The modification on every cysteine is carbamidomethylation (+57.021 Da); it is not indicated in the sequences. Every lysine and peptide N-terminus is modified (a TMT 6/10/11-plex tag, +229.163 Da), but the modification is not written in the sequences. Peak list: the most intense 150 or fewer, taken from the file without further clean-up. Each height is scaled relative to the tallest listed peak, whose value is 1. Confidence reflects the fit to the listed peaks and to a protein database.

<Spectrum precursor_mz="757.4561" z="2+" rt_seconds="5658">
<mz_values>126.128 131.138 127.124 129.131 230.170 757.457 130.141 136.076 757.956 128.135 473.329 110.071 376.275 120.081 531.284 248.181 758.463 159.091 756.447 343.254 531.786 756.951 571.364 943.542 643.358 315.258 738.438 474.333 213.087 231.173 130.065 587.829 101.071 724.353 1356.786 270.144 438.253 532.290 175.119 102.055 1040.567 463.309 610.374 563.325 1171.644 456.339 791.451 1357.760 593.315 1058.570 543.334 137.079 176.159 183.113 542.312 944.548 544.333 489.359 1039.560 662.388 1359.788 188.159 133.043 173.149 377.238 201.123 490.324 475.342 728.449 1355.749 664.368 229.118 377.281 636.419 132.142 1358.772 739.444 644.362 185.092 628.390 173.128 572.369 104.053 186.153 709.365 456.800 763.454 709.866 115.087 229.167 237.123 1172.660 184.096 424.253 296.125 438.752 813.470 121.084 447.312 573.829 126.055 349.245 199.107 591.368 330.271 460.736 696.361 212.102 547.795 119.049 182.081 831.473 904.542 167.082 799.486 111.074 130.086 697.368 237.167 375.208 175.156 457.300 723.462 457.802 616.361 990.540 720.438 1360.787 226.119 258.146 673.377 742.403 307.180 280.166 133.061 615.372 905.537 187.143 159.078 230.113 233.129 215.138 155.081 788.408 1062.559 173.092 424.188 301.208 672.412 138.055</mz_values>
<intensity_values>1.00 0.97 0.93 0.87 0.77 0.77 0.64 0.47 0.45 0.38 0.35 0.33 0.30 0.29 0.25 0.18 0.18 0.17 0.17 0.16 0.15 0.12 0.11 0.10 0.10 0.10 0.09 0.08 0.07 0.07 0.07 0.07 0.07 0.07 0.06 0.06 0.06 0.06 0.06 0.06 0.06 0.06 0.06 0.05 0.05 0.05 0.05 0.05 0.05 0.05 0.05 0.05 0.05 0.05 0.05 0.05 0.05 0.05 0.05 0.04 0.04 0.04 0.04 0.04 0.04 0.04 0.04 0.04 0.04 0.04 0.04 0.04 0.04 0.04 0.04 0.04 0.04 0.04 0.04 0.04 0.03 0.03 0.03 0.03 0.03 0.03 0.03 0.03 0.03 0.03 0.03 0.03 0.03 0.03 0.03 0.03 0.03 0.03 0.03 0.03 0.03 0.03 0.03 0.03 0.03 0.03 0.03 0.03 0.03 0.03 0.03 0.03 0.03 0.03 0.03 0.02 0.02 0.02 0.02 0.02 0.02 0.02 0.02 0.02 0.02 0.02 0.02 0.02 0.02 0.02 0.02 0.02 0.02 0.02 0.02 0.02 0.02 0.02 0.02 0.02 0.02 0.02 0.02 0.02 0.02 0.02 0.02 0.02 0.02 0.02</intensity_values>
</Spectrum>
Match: ILDGYLFSK
Confidence: 0.99
Modified residues: only the fixed ones; Molecular formula: C67[13C]8H118N12[15N]2O18; Calculated monoisotopic mass: 1512.8958 Da; Precursor error: +1.2 ppm; Intensity explained: 63%; Cleavages seen: 8 of 8; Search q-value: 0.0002; Organism: Bos taurus; Order not fixed by the main ion series: none
Ion assignments:
y1	376.275
y2	463.309
y3	610.374
y4	723.462
y6	943.542
y7	1058.570
y8	1171.644
b1	343.254
b2	456.339
b3	571.364
b4	628.390
b5	791.451
b6	904.542
y7-H2O	1040.567
a1	315.258
a5	763.454
precursor²⁺	757.457
F immonium	120.081
Y immonium	136.076
cleaved tag	230.170
reporter	126.128
reporter	127.124
reporter	128.135
reporter	129.131
reporter	130.141
reporter	131.138
F immonium iso1	121.084
reporter iso1	132.142
Y immonium iso1	137.079
cleaved tag iso1	231.173
y1 iso1	377.281
b3 iso1	572.369
precursor²⁺ iso1	757.956
precursor²⁺ iso2	758.463
b6 iso1	905.537
y6 iso1	944.548

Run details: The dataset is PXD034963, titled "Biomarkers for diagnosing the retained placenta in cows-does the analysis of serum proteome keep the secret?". Sample origin: Bos taurus. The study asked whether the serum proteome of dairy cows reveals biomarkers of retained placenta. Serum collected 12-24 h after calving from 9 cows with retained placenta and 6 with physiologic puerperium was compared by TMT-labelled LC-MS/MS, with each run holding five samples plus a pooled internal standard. Sample conditions: material: serum; time: 12-24 h after calving; mixed groups: retained placenta and physiologic puerperium samples plus pooled internal standard. Cleavage enzyme: trypsin. Measured on Q Exactive.